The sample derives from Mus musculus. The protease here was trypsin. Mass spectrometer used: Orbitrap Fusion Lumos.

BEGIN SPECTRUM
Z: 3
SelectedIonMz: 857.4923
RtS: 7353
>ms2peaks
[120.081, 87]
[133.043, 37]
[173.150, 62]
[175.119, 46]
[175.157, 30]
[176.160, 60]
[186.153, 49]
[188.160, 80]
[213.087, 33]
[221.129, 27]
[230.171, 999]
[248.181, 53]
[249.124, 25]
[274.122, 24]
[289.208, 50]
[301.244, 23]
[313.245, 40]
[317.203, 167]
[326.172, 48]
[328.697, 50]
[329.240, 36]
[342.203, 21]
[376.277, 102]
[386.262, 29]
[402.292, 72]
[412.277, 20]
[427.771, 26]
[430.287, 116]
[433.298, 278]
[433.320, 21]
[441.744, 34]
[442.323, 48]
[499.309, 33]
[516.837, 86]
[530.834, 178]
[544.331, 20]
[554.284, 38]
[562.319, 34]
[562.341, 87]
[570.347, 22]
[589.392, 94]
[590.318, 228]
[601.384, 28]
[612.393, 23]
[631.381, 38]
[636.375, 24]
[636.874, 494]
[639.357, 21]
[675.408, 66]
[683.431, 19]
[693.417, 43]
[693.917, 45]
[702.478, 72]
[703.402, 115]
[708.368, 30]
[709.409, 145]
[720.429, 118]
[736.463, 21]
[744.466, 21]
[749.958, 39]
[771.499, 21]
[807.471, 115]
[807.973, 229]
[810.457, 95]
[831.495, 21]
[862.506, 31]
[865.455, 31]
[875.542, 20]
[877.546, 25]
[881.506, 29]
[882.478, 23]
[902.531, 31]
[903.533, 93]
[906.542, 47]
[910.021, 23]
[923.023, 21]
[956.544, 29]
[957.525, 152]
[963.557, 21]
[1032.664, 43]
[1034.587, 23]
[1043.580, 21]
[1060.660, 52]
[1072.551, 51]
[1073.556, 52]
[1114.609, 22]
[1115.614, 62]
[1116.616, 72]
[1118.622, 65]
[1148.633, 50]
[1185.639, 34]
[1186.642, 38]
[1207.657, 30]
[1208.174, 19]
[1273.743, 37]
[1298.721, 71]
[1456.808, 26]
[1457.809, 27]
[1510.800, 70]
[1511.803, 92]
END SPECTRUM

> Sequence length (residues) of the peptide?
16 residues in total.

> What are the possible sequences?
[+229.1629]-SLC[+57.0215]LK[+229.1629]PDLLDFTFEGK[+229.1629]
Conf.: 99%

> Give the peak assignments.
120.081	imm. F
133.043	imm. C(cam)
213.087	PD internal
221.129	FT-CO internal
230.171	tag ion
249.124	FT internal
274.122	LC[+57.0215] internal
289.208	a1
317.203	b1
326.172	PDL internal
342.203	DLL internal
376.277	y1
402.292	a2
412.277	b2-H2O
430.287	b2
433.298	y2
530.834	b5^2
544.331	y3-H2O
554.284	PDLLD internal
562.319	a3
562.341	y3
570.347	K[+229.1629]PD internal
590.318	b3
631.381	C[+57.0215]LK[+229.1629] internal
636.874	b7^2
675.408	a4
683.431	LK[+229.1629]PD internal
693.417	b8^2
693.917	b8^2+i
703.402	b4
709.409	y4
744.466	LC[+57.0215]LK[+229.1629] internal
749.958	b9^2
807.471	b10^2
810.457	y5
923.023	b12-NH3^2
957.525	y6
1032.664	a5
1060.660	b5
1072.551	y7
1073.556	y7+i
1118.622	y15-H2O^2
1185.639	y8
1186.642	y8+i
1298.721	y9
1510.800	y11
1511.803	y11+i